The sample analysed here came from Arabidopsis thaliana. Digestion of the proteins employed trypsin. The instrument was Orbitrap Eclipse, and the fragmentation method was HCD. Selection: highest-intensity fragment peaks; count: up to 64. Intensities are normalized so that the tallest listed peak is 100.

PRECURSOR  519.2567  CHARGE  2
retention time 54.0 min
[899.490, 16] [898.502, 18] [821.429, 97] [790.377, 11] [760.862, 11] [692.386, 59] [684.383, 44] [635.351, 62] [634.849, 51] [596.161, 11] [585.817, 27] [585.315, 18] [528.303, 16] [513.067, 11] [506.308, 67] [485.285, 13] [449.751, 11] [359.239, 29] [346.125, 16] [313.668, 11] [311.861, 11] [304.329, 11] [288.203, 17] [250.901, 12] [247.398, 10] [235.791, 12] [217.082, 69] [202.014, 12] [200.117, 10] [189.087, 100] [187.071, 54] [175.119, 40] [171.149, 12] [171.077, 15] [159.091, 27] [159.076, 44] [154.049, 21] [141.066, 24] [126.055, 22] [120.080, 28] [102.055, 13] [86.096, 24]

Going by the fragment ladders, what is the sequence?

Charge 2+ and m/z 519.2567 put the neutral mass of the precursor at 1036.499 Da.

y series from the C-terminal end, starting value H2O + H+ (19.018):
y1 175.119: +156.101 = R
y2 288.203: +113.084 = L/I
y3 359.239: +71.036 = A
y4 506.308: +147.069 = F
y5 692.386: +186.078 = W
y6 821.429: +129.043 = E
Taking the last y ion from MH+ leaves 216.08 = tentatively C + L/I, or D + T, or E + S, order unknown

In the b series, reading runs from the N-terminus and begins at a proton (1.007):
b2 217.082: +216.075 = tentatively C + L/I, or D + T, or E + S, order unknown
b3 346.125: +129.043 = E

These steps get as far as [216.075]EWFALR, leaving the gaps open. L is written for L/I.

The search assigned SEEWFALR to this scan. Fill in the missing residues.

SE weighs 216.075, for the gap of 216.075.
Its calculated mass is 1036.498 Da, and the precursor gives 1036.499.

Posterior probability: 0.99
Assigned peaks: immonium L/I at 86.096 | immonium E at 102.055 | immonium F at 120.080 | immonium W at 159.091 | y1 at 175.119 | a2 at 189.087 | b2 at 217.082 | y2 at 288.203 | b3 at 346.125 | y3 at 359.239 | y4 at 506.308 | y5 at 692.386 | y6 at 821.429